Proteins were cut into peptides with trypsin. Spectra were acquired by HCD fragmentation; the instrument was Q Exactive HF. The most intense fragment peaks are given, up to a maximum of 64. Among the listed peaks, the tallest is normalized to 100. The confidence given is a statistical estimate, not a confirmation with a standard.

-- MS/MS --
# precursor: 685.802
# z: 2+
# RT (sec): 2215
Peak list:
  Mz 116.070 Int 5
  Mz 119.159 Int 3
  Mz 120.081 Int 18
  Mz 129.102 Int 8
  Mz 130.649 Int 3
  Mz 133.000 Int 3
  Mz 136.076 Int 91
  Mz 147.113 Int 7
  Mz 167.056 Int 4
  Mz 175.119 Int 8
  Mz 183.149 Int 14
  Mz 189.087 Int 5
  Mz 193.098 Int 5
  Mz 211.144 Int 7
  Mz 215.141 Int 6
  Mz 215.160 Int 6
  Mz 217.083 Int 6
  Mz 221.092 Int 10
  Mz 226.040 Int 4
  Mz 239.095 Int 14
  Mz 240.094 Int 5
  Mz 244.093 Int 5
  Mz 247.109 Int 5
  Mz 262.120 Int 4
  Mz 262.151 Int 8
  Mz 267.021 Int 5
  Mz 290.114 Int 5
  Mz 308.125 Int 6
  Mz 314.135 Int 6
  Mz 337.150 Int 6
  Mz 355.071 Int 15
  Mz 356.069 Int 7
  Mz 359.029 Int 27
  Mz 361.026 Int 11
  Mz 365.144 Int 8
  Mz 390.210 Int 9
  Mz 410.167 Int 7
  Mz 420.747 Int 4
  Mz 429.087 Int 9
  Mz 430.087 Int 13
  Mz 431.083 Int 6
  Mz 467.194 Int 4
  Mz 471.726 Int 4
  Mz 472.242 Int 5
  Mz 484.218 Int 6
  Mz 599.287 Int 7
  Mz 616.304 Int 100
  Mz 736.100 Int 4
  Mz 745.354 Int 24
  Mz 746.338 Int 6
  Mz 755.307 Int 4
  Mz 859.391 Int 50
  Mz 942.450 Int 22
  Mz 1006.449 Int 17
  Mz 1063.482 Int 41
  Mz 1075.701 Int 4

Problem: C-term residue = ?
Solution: Arginine (R)

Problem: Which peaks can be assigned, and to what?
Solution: imm(F) = 120.081, imm(Y) = 136.076, y1 = 175.119, internal-GY-28 = 193.098, internal-GY = 221.092, internal-NE = 244.093, internal-FN = 262.120, y2 = 262.151, b3-18 = 290.114, b3 = 308.125, a4 = 337.150, b4 = 365.144, y3 = 390.210, y5 = 616.304, y6 = 745.354, b7 = 755.307, y7 = 859.391, y9 = 1063.482

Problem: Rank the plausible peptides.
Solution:
* SGYGFNEPEQSR | high

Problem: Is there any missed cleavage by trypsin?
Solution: No missed cleavages.

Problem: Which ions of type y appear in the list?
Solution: y1, y2, y3, y5, y6, y7 and y9.

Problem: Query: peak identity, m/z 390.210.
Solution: The identity of the m/z 390.210 peak is y3: the last 3 residues (QSR), charge 1+.